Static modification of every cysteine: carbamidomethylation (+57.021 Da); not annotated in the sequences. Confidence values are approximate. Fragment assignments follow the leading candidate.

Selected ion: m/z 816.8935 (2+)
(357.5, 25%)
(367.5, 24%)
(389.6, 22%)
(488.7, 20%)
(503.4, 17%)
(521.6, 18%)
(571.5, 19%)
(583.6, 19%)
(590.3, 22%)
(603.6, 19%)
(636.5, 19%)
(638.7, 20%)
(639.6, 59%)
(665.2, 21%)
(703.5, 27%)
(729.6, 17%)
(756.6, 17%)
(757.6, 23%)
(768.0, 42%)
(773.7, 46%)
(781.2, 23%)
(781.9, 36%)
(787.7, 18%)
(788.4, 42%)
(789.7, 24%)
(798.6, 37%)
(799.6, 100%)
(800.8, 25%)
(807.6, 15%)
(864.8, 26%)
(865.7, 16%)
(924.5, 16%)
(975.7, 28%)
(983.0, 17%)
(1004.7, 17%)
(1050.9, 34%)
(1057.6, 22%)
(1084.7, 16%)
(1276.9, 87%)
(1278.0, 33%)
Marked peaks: b4 = 357.5, y5 = 521.6, b6 = 583.6, y6 = 636.5, y15(2+) = 781.9, y8 = 864.8, y8 isotope = 865.7, y10 = 1050.9, y12 = 1276.9, y12 isotope = 1278.0
Proposed sequence: AVGEPESVDIDGAVM(ox)K (prob. 0.99)
Precursor error: +0.7 ppm
Intensity explained: 28%
Bonds covered: 6 of 15
Source protein: Uncharacterized protein (SLIV_24595, A0ABM5R666)
Neutral mass: 1631.772 Da
Residues whose order the peaks leave open: V2-E4, P5-E6, S7-V8, D9-I10, G12-K16

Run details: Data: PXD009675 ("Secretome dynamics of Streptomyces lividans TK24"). The sample comes from Streptomyces lividans TK24. Experimental condition: strain: TK24; material: culture supernatant (secretome); medium: minimal medium; time: late-log exponential phase; method: in-solution digestion. The sample was digested using trypsin. Method used for fragmentation: CID. MS2 resolution: low (0.5 m/z tolerance).